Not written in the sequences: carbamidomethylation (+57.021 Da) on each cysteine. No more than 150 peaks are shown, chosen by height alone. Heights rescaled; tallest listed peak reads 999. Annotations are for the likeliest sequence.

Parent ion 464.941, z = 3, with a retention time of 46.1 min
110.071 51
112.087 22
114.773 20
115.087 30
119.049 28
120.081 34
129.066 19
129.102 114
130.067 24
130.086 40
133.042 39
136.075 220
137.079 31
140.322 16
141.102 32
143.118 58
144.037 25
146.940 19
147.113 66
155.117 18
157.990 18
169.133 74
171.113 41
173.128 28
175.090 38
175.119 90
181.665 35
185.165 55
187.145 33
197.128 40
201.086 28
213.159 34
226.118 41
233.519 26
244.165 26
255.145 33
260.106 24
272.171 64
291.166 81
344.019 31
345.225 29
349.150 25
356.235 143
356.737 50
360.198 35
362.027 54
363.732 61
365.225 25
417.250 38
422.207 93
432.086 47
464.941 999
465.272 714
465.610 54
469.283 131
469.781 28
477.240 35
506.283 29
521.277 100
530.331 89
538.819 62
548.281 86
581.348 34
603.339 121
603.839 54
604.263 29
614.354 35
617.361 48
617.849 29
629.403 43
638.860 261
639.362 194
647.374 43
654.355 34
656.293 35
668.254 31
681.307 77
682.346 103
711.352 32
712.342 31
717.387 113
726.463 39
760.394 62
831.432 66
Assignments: 175.12 (y1), 272.17 (y2), 356.24 (y6^2), 469.28 (y8^2), 365.23 (y9^3), 647.37 (y11^2), 171.11 (b2), 682.35 (b6), 255.15 (y2-NH3), 581.35 (y5-NH3), 538.82 (y9-NH3^2), 603.34 (y10-NH3^2), 638.86 (y11-NH3^2), 143.12 (a2), 654.36 (a6), 464.94 (precursor^3), 112.09 (imm. R-NH3), 356.74 (y6^2 iso1), 465.27 (precursor^3 iso1), 465.61 (precursor^3 iso2), 469.78 (y8^2 iso1), 603.84 (y10-NH3^2 iso1), 639.36 (y11-NH3^2 iso1)
Matches:
1. VAERPELGLRPR [99%]
Mods: none
Elemental formula: C60H105N21O17
Matched intensity: 54%
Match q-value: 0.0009
Species: Mycobacterium tuberculosis
Measured neutral mass: 1391.801 Da
Order not fixed by the main ion series: P5-E6, L7-R10
Probably mixed in: KAYGGAYCVMGSK, charge 3, m/z 464.55; its peaks: 147.11 (y1), 291.17 (y3), 422.21 (y4), 521.28 (y5), 548.28 (b6), 681.31 (y6)

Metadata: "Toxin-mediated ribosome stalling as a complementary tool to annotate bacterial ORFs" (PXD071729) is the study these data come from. Sample origin: Mycobacterium tuberculosis H37Rv. Digestion enzyme: trypsin. Instrument: Orbitrap Eclipse.